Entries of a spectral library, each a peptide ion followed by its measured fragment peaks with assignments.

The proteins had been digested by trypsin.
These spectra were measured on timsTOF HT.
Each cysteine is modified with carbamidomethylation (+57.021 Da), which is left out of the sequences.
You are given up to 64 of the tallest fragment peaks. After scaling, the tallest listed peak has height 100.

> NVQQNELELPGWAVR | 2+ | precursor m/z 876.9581
    257.121,"5"
    342.178,"7" <b3>
    470.234,"14" <b4>
    505.792,"5"
    584.279,"16" <b5>
    588.320,"8" <y5>
    595.391,"4"
    623.860,"9"
    634.840,"10"
    679.857,"5"
    685.380,"100" <y6>
    696.298,"7" <b6-NH3>
    713.319,"12" <b6>
    742.334,"5"
    757.397,"4"
    770.390,"11" <y13++>
    781.389,"7"
    798.461,"38" <y7>
    805.427,"5"
    825.370,"5"
    826.402,"8" <b7>
    846.939,"6"
    850.408,"6"
    863.377,"5"
    868.451,"10" <precursor-NH3++>
    878.922,"4"
    878.980,"8"
    898.965,"5"
    927.504,"25" <y8>
    938.411,"8" <b8-NH3>
    955.438,"8"
    955.454,"10" <b8>
    1040.596,"14" <y9>
    1051.505,"10" <b9-NH3>
    1068.533,"9" <b9>
    1521.776,"18" <y13-H2O>
    1539.798,"38" <y13>
    1734.911,"8"
    1735.859,"17"
    1751.744,"13"
    1752.903,"95" <precursor>
How sure: 0.99